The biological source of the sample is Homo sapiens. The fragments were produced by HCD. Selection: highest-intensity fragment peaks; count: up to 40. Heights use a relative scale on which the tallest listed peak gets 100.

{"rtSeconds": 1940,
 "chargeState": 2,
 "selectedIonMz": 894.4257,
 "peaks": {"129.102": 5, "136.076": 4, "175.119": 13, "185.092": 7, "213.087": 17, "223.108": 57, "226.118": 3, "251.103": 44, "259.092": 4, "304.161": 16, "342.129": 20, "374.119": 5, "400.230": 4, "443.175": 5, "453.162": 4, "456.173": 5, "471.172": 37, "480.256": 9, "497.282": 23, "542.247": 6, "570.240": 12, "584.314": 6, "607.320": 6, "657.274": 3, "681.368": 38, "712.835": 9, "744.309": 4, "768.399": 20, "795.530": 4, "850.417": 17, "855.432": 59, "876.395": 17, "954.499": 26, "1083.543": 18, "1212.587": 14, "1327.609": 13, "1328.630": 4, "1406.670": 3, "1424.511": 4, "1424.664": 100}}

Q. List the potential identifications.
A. SYIPDEEVSSPSPPQR (high, 99%)

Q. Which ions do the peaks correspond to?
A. 136.08 = Y immonium; 175.12 = y(1)+; 185.09 = internal SP; 213.09 = internal PD; 223.11 = a(2)+; 226.12 = internal PQ; 251.10 = b(2)+; 259.09 = internal EE; 342.13 = internal PDE; 374.12 = internal DEE; 400.23 = y(3)+; 471.17 = internal PDEE; 480.26 = y(4)-NH3+; 497.28 = y(4)+; 570.24 = internal PDEEV; 584.31 = y(5)+; 657.27 = internal PDEEVS; 681.37 = y(6)+; 712.84 = y(13)++; 768.40 = y(7)+; 855.43 = y(8)+; 954.50 = y(9)+; 1083.54 = y(10)+; 1212.59 = y(11)+; 1327.61 = y(12)+; 1424.66 = y(13)+

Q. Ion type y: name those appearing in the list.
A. y1, y3, y4, y5, y6, y7, y8, y9, y10, y11, y12 and y13.